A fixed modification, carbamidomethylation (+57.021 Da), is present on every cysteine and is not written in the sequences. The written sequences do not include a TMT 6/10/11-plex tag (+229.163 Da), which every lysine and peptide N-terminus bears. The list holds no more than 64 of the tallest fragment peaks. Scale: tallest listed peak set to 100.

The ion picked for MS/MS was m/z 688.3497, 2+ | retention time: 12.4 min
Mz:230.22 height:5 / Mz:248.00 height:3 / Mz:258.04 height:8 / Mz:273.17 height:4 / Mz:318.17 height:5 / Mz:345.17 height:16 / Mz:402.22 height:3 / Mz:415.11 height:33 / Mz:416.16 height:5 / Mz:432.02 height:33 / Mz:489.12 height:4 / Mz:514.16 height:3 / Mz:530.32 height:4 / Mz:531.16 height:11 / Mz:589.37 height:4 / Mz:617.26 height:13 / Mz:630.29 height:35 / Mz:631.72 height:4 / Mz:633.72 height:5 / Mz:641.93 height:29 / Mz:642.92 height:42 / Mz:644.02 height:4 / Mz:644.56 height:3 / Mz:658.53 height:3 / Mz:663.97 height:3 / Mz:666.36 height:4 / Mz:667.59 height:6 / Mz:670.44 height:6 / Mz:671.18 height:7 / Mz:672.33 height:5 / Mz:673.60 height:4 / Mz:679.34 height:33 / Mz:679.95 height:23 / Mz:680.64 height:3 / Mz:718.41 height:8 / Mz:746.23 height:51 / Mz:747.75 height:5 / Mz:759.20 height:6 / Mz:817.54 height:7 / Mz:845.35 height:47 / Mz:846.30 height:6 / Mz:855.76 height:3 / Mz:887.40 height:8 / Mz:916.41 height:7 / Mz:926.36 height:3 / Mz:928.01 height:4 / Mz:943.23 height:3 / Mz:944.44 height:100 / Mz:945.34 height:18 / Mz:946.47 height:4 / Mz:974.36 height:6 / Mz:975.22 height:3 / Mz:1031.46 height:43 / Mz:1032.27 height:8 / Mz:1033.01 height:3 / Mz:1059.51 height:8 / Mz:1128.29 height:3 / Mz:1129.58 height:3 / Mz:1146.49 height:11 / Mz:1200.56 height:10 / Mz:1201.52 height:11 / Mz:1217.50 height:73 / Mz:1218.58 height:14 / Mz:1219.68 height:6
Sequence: DGSQEVVPCR
Posterior probability: 0.99
Other contenders: n/a
Chemical formula: C53[13C]4H95N16[15N]O20S
Mass error: +6.1 ppm
Matched intensity: 59%
Order not shown by the fragments: P8-C9
Assignments:
- b7, 944.44
- b5, 746.23
- b6, 845.35
- y9, 1031.46
- y5, 630.29
- y3, 432.02
- y3-NH3, 415.11
- precursor-H2O++, 679.34
- b7 iso1, 945.34
- b1, 345.17
- b4, 617.26
- y4, 531.16
- b9, 1201.52
- y9 iso1, 1032.27
- y7, 887.40
- a7, 916.41
- y8, 974.36
- b6 iso1, 846.30
- y3-NH3 iso1, 416.16
- y2-NH3, 318.17
- b3, 489.12
- b7-H2O, 926.36
- y8 iso1, 975.22
- b2, 402.22
- y4-NH3, 514.16

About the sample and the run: The biological source of the sample is Escherichia coli. Recorded for this sample: strain: DH5-alpha; material: cell lysate digest; medium: LB broth. The peptides come from proteins digested with trypsin. MS2 spectra: CID, acquired on Orbitrap Fusion. The fragment scans are low resolution (about ±0.5 m/z).